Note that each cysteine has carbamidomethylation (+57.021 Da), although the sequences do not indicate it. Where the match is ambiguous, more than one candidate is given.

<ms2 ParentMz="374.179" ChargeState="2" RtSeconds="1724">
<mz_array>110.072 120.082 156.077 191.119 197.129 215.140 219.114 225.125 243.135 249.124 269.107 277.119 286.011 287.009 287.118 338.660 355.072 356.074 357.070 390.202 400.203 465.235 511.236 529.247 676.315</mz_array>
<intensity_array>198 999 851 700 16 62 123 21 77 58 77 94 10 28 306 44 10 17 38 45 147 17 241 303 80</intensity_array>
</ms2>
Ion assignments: y1 +H at 156.077; y2 +M at 287.118; y3 +L at 400.203; y4 +E at 529.247; y5 +F at 676.315; y5^2+ at 338.660; b2 +AF at 219.114; y2-H2O at 269.107; y4-H2O at 511.236; a2 at 191.119; int EL-CO at 215.140; int EL-H2O at 225.125; int EL at 243.135; int FE-CO at 249.124; int FE at 277.119; int FEL at 390.202; H immonium at 110.072; F immonium at 120.082
Best candidate: AFELMH
How sure: confident, 99%
Modified residues: none; Molecular formula: C34H50N8O9S; Calculated mass: 746.3421 Da; Explained intensity: 97%; Bond coverage: 5 of 5; Observed mass: 746.343 Da; Order not fixed by the main ion series: none

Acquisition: The sample comes from Homo sapiens. Which fragmentation method? HCD.